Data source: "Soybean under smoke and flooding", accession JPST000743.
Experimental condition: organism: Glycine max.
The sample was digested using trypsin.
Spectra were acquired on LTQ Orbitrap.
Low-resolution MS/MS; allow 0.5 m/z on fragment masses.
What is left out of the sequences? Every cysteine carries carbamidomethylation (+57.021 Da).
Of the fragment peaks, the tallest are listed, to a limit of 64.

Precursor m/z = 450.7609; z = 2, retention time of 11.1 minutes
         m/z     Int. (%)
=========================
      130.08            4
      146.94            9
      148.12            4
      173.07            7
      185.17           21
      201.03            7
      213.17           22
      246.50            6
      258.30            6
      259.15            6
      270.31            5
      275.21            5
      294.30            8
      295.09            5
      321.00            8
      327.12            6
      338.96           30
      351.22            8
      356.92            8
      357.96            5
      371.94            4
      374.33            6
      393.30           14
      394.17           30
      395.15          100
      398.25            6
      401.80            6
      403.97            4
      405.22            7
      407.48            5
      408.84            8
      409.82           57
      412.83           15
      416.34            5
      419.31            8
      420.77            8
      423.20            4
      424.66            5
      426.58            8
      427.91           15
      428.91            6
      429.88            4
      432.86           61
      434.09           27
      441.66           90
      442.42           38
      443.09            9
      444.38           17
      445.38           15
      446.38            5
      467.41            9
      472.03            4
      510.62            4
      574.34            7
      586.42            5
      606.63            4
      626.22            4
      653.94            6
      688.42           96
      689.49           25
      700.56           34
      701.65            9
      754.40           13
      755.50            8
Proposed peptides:
- VINEAVQK - 99%
Mods: none; Elemental formula: C39H69N11O13; Theoretical neutral mass: 899.5076 Da; Precursor mass error: -0.4 ppm; Matched intensity: 32%; Bond coverage: 5 of 7; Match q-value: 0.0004; Measured neutral mass: 899.507 Da; Order not fixed by the main ion series: V1-I2, E4-A5
Fragment annotation: 130.08 [y1-NH3], 146.94 [y1], 185.17 [a2], 213.17 [b2], 275.21 [y2], 327.12 [b3], 374.33 [y3], 441.66 [precursor-H2O(2+)], 574.34 [y5], 626.22 [b6], 688.42 [y6], 689.49 [y6 isotope], 754.40 [b7], 755.50 [b7 isotope]